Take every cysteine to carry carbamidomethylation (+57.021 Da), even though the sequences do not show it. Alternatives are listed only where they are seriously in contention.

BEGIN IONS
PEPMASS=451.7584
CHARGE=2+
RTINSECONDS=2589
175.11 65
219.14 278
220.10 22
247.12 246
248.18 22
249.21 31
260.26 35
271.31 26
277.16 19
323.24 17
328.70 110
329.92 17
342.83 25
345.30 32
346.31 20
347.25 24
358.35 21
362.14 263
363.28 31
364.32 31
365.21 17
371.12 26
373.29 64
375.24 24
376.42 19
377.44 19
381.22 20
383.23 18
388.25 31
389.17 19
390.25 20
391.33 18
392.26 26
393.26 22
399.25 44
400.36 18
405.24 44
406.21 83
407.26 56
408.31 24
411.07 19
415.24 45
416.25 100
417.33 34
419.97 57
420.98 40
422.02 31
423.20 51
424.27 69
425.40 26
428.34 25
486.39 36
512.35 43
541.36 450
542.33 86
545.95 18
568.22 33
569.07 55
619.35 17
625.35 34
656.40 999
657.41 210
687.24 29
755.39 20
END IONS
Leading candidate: FVDPVAVR (98%)
Precursor mass error: +0.1 ppm | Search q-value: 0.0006 | Protein's organism: Trypanosoma cruzi | Observed mass: 901.502 Da
Assigned peaks:
y1: 175.11
a2: 219.14
b2: 247.12
y6^2+: 328.70
y3: 345.30
b3: 362.14
b3 M+1: 363.28
y5: 541.36
y5 M+1: 542.33
y6: 656.40
y6 M+1: 657.41

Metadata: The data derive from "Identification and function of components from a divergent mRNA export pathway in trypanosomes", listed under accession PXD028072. Organism: Trypanosoma cruzi Dm28c. Sample details: strain: Dm28c; treatment: pull-down bait TcSub2. enzyme=trypsin. Mass spectrometer used: LTQ Orbitrap XL ETD. MS2 resolution: low (0.5 m/z tolerance).